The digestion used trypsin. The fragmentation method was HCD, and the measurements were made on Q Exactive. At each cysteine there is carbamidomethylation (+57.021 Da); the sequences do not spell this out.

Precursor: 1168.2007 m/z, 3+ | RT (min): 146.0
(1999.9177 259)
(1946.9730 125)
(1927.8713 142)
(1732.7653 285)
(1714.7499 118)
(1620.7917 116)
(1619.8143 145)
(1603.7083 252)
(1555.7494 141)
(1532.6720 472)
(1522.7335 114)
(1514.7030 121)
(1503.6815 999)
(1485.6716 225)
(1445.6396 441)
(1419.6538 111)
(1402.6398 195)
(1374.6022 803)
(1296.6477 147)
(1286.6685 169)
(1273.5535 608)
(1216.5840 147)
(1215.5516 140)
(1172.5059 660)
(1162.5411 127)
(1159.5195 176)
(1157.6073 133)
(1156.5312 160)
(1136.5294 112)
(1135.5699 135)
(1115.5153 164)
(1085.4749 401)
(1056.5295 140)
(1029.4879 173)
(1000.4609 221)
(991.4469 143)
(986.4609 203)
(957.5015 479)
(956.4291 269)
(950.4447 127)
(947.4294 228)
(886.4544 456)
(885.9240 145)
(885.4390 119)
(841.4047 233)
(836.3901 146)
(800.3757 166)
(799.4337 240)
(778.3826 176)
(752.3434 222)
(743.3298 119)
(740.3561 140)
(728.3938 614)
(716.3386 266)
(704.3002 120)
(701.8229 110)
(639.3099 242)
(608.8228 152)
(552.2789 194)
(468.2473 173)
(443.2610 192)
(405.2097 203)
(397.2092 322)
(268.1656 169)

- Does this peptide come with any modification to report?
  Modifications to report: none.

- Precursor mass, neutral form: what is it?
  The value is 3501.580 Da, the product of (m/z − 1.00728) and 3.

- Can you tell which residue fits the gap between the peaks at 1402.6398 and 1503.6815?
  With a residue mass of 101.0477, threonine (T) matches the gap of 101.0417.

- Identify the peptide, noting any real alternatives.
  SDATTEVKDPATDATPAVEASATTSEDTTSFTER [very high]

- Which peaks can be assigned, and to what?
  1503.6815 [b15] | 1374.6022 [y12] | 1172.5059 [y10] | 1273.5535 [y11] | 1532.6720 [y14] | 1445.6396 [y13] | 1085.4749 [y9] | 397.2092 [int PAVE] | 1732.7653 [y16] | 956.4291 [y8] | 1999.9177 [y19] | 1603.7083 [y15] | 639.3099 [y5] | 841.4047 [y7] | 947.4294 [b9] | 1485.6716 [b15-H2O] | 752.3434 [b15 2+] | 1000.4609 [y19 2+] | 405.2097 [y3] | 1402.6398 [b14] | 552.2789 [y4] | 1029.4879 [b21 2+] | 468.2473 [int PAVEA] | 268.1656 [int PAV] | 1115.5153 [b11] | 836.3901 [b17 2+] | 885.9240 [b18 2+] | 991.4469 [y19-H2O 2+] | 740.3561 [y6] | 950.4447 [b19 2+] | 1714.7499 [y16-H2O] | 701.8229 [b14 2+]

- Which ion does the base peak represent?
  The ion at m/z 1503.6815 is b15, corresponding to the first 15 residues (SDATTEVKDPATDAT), charge 1+.

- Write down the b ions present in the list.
  b9, b11, b14, b15, b17, b18, b19 and b21.

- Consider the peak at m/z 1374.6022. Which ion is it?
  m/z 1374.6022 is y12: the last 12 residues (TTSEDTTSFTER), charge 1+.